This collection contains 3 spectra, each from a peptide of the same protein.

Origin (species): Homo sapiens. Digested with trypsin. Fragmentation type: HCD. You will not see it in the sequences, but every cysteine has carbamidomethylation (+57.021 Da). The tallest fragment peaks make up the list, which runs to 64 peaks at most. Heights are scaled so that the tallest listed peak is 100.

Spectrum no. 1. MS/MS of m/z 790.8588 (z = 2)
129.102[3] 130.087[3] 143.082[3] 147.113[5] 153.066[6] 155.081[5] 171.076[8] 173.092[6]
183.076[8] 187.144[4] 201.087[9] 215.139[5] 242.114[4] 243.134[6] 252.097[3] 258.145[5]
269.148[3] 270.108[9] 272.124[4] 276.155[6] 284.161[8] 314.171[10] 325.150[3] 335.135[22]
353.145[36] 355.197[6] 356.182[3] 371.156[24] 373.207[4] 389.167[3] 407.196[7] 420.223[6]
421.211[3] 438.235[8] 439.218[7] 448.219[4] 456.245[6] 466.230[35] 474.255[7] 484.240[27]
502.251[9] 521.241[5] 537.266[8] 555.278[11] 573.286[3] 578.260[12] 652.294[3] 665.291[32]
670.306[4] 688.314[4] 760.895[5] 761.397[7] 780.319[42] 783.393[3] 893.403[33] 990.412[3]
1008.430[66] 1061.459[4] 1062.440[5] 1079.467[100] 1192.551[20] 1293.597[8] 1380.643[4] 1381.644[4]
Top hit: Q[+0.9840]ASTLADLDSGNMEK - 0.99
Ions assigned:
* 147.113 = y1
* 276.155 = y2
* 407.196 = y3
* 521.241 = y4
* 578.260 = y5
* 665.291 = y6
* 780.319 = y7
* 893.403 = y8
* 1008.430 = y9
* 1079.467 = y10
* 1192.551 = y11
* 1293.597 = y12
* 201.087 = b2
* 389.167 = b4
* 502.251 = b5
* 573.286 = b6
* 688.314 = b7
* 129.102 = y1-H2O
* 130.087 = y1-NH3
* 258.145 = y2-H2O
* 990.412 = y9-H2O
* 1061.459 = y10-H2O
* 1062.440 = y10-NH3
* 183.076 = b2-H2O
* 270.108 = b3-H2O
* 371.156 = b4-H2O
* 484.240 = b5-H2O
* 555.278 = b6-H2O
* 670.306 = b7-H2O
* 783.393 = b8-H2O
* 173.092 = a2
* 474.255 = a5
* 187.144 = internal TL-CO
* 215.139 = internal TL
* 373.207 = internal ASTL

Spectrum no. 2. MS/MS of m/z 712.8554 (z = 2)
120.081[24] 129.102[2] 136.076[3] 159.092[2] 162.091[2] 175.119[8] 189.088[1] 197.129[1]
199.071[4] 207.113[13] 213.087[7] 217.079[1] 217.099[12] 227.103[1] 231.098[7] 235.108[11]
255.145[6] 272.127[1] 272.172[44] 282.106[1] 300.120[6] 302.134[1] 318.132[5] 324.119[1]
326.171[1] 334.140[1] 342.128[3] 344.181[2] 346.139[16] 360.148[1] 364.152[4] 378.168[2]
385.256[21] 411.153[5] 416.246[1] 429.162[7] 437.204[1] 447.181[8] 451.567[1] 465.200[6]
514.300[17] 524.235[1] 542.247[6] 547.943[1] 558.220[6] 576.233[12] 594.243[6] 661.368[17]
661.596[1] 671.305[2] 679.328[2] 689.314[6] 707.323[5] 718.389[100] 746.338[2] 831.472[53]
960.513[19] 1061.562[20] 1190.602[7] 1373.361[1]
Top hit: FSETQ[+0.9840]IGFEIPR - 0.99
Ions assigned:
* 175.119 = y1
* 272.172 = y2
* 385.256 = y3
* 514.300 = y4
* 661.368 = y5
* 718.389 = y6
* 831.472 = y7
* 960.513 = y8
* 1061.562 = y9
* 1190.602 = y10
* 235.108 = b2
* 364.152 = b3
* 465.200 = b4
* 594.243 = b5
* 707.323 = b6
* 255.145 = y2-NH3
* 217.099 = b2-H2O
* 346.139 = b3-H2O
* 576.233 = b5-H2O
* 689.314 = b6-H2O
* 746.338 = b7-H2O
* 207.113 = a2
* 437.204 = a4
* 679.328 = a6
* 213.087 = internal ET-H2O
* 231.098 = internal ET
* 300.120 = internal SET-H2O
* 318.132 = internal SET
* 326.171 = internal TQ[+0.9840]I-H2O
* 334.140 = internal GFE
* 344.181 = internal TQ[+0.9840]I
* 120.081 = imm(F)

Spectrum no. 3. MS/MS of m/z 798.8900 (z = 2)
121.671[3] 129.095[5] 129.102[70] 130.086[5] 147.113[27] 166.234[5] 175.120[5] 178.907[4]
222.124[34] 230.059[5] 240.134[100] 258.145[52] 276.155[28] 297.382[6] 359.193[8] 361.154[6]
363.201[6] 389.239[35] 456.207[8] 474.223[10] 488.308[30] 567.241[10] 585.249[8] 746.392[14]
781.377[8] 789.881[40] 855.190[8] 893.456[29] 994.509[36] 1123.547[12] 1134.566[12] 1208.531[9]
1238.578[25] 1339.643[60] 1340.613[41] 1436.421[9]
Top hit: EKTN[+0.9840]ETFEEVIEK - 0.90
Ions assigned:
* 147.113 = y1
* 276.155 = y2
* 389.239 = y3
* 488.308 = y4
* 746.392 = y6
* 893.456 = y7
* 994.509 = y8
* 1123.547 = y9
* 1238.578 = y10
* 258.145 = b2
* 359.193 = b3
* 474.223 = b4
* 1208.531 = b10
* 129.102 = y1-H2O
* 130.086 = y1-NH3
* 240.134 = b2-H2O
* 456.207 = b4-H2O
* 585.249 = b5-H2O
* 789.881 = parent-H2O 2+

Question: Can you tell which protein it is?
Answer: Dynein axonemal intermediate chain 7 (DNAI7, Q6TDU7).

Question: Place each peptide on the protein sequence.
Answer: EKTNETFEEVIEK (122-134), QASTLADLDSGNMEK (190-204), FSETQIGFEIPR (230-241).

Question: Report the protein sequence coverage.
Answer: 40/716 residues (6%).